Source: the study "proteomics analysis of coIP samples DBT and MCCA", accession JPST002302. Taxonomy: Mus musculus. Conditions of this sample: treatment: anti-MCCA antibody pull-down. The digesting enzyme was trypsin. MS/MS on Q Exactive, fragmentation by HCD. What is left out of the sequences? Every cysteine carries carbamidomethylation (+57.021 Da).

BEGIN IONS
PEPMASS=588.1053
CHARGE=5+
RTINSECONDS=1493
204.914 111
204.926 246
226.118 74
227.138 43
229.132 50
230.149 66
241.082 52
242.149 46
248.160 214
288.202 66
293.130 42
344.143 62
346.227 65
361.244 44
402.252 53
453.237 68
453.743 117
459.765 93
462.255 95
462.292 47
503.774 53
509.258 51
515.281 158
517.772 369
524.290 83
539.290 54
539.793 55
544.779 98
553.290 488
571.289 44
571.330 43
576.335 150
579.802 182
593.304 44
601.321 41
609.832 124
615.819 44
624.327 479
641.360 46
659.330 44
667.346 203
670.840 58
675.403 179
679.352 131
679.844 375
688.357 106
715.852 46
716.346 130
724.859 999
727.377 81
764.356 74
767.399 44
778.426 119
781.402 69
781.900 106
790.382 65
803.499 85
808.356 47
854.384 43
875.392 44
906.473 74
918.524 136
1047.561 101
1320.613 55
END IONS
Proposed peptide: KALQEAHQQALDDLQAEEDKVNTLTK
Reliability: 99%
PTMs: none
Monoisotopic mass: 2935.4887 Da
Error: +0.5 ppm
Intensity explained: 77%
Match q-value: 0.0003
Measured neutral mass: 2935.490 Da
Residues the ladder does not order: K1-A6, A16-E17, T25-K26
Peak annotations:
- 724.859: b13 2+
- 553.290: b10 2+
- 624.327: y11 2+
- 679.844: y12-NH3 2+
- 517.772: b9 2+
- 248.160: y2
- 667.346: b12 2+
- 579.802: y10-H2O 2+
- 675.403: y6
- 515.281: y9-H2O 2+
- 576.335: y5
- 918.524: y8
- 679.352: y12-H2O 2+
- 716.346: b13-NH3 2+
- 609.832: b11 2+
- 778.426: b7
- 453.743: b8 2+
- 688.357: y12 2+
- 781.900: b14 2+ 13C
- 1047.561: y9
- 544.779: b10-NH3 2+
- 459.765: y8 2+
- 803.499: y7
- 524.290: y9 2+
- 906.473: b8
- 781.402: b14 2+
- 230.149: y2-H2O
- 344.143: int. LDD
- 402.252: y7 2+
- 509.258: b9-NH3 2+
- 462.292: y4
- 641.360: b6
- 242.149: int. LQ
- 715.852: b13-H2O 2+
- 615.819: y11-NH3 2+
- 361.244: y3
- 601.321: b11-NH3 2+